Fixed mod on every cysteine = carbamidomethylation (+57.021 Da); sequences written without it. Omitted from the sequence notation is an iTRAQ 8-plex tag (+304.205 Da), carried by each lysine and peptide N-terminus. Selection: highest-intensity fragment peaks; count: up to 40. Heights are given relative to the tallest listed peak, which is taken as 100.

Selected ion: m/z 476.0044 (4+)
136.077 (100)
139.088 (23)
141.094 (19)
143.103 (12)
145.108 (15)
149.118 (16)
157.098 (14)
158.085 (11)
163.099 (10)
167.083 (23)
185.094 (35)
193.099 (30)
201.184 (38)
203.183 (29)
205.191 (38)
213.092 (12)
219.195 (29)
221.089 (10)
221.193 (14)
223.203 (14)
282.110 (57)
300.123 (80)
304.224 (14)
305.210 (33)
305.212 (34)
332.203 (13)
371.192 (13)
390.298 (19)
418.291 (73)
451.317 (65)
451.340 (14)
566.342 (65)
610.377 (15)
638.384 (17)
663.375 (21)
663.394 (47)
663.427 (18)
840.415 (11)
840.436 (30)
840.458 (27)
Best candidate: IGYSDPSDVPDK
Match probability: 99%
Mods: only the fixed ones; Formula: C70[13C]14H133N19[15N]2O28; Monoisotopic mass: 1900.0039 Da; Share of listed intensity explained: 41%; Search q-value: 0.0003; Protein match: Titin (TTN, A0ABI8A553); Location: 21813-21824; Neutral mass: 1899.988 Da; Residues whose order the peaks leave open: G2-Y3, S4-D5, P6-V9
Peaks accounted for:
136.077 (100) [immonium Y]
139.088 (23) [n/a]
141.094 (19) [n/a]
143.103 (12) [n/a]
145.108 (15) [n/a]
149.118 (16) [n/a]
157.098 (14) [n/a]
158.085 (11) [n/a]
163.099 (10) [n/a]
167.083 (23) [n/a]
185.094 (35) [n/a]
193.099 (30) [n/a]
201.184 (38) [n/a]
203.183 (29) [n/a]
205.191 (38) [n/a]
213.092 (12) [n/a]
219.195 (29) [n/a]
221.089 (10) [n/a]
221.193 (14) [n/a]
223.203 (14) [n/a]
282.110 (57) [n/a]
300.123 (80) [n/a]
304.224 (14) [n/a]
305.210 (33) [cleaved tag]
305.212 (34) [n/a]
332.203 (13) [y(3)(2+)]
371.192 (13) [n/a]
390.298 (19) [a(1)]
418.291 (73) [b(1)]
451.317 (65) [y(1)]
451.340 (14) [n/a]
566.342 (65) [y(2)]
610.377 (15) [a(3)]
638.384 (17) [b(3)]
663.375 (21) [n/a]
663.394 (47) [y(3)]
663.427 (18) [n/a]
840.415 (11) [n/a]
840.436 (30) [b(5)]
840.458 (27) [n/a]

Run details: Sample species: Felis catus. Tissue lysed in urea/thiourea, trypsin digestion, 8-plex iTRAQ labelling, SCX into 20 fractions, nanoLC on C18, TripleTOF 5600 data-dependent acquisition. Conditions of this sample: time: 7 days post-infection. Proteins were digested with trypsin. Run on TripleTOF 5600.